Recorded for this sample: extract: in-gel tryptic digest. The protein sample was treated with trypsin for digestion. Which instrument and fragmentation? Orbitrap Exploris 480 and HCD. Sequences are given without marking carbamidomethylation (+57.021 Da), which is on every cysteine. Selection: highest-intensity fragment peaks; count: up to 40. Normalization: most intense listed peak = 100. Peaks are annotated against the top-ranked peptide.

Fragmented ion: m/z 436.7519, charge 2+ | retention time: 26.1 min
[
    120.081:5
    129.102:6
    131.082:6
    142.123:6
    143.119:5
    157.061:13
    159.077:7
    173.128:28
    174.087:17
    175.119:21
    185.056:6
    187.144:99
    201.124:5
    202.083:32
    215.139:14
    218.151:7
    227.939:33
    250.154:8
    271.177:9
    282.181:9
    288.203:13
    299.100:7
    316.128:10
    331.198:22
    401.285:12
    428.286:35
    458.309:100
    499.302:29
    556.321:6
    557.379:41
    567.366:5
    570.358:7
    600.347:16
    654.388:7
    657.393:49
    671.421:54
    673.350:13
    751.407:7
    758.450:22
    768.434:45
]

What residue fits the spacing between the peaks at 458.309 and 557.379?
The spacing comes out at 99.070. That corresponds to valine (V), residue mass 99.068.

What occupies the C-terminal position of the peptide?
Arginine, R.

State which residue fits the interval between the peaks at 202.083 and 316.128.
Gap: 114.045 | Match: asparagine (N) | Residue mass: 114.043

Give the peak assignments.
a2 174.087 | y1 175.119 | b2-NH3 185.056 | b2 202.083 | y2-NH3 271.177 | y2 288.203 | b3-NH3 299.100 | b3 316.128 | y3 401.285 | y4 458.309 | y5 557.379 | y6-NH3 654.388 | y6 671.421 | y7 758.450

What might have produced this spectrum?
NSNVGLIR [99%]

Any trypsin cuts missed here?
No missed sites.